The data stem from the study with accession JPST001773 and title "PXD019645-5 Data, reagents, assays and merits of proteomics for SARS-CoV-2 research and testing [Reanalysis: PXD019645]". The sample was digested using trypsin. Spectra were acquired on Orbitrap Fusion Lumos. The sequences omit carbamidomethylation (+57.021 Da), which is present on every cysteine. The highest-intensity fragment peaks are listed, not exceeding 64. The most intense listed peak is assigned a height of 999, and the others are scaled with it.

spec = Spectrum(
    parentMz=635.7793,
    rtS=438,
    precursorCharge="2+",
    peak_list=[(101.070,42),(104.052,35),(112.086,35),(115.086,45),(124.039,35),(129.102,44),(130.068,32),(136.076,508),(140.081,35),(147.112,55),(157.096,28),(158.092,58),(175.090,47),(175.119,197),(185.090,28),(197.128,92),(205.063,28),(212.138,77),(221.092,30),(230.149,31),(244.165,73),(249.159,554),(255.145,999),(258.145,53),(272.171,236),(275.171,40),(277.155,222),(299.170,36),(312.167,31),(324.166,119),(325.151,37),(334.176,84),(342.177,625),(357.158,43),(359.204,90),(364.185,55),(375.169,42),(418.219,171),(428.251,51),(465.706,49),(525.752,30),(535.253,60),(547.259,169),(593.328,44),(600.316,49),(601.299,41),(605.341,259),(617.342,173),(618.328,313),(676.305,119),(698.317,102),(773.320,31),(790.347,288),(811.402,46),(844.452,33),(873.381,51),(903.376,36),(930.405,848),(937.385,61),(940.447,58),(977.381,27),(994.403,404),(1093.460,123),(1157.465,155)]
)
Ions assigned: y1 = 175.12, y3 = 418.22, y4 = 547.26, y5 = 676.31, y6 = 790.35, y7 = 937.39, y8 = 994.40, y9 = 1157.47, b2 = 277.16, b3 = 334.18, y1-NH3 = 158.09, y6-NH3 = 773.32, y7-CH4SO = 873.38, y8-CH4SO = 930.41, y8-NH3 = 977.38, a2 = 249.16, imm(M) = 104.05, imm(R-NH3) = 112.09, imm(Y) = 136.08
Suggested sequence: LYGM(ox)NEEGWR
Confidence: 99%
PTMs: oxidation on M4
Formula: C55H79N15O18S
Matched intensity: 47%
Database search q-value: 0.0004
Observed mass: 1269.544 Da
Order not fixed by the main ion series: G8-W9